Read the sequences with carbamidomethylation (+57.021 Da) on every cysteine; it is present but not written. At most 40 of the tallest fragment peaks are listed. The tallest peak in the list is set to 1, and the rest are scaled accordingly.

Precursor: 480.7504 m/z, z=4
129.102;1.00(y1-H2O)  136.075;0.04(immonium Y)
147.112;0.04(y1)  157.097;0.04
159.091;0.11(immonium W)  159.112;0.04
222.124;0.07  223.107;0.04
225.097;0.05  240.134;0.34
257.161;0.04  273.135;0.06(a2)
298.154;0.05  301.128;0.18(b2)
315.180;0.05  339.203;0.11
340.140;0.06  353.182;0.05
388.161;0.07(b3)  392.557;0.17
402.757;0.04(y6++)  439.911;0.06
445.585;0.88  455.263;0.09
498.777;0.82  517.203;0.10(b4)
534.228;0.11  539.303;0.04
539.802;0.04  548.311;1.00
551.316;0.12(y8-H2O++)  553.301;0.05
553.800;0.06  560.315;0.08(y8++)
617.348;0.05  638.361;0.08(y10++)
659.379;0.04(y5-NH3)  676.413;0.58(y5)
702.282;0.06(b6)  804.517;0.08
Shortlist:
1. HYSEQGVEWKPYRLK (confident)
PTMs: none | Calculated monoisotopic mass: 1918.9690 Da | Mass error: +1.8 ppm | Bond coverage: 9 of 14 | Protein match: Coagulation factor V (F5, P12259) | Protein positions: 2156-2170 | Neutral mass: 1918.972 Da

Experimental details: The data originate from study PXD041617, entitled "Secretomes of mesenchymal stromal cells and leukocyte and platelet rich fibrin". Derived from Homo sapiens. Sample conditions: material: L-PRF conditioned medium; extract: conditioned medium, 3 kDa ultrafiltration. Proteolytic enzyme: trypsin. Mass spectrometer: LTQ Orbitrap Elite. Fragmentation method: HCD.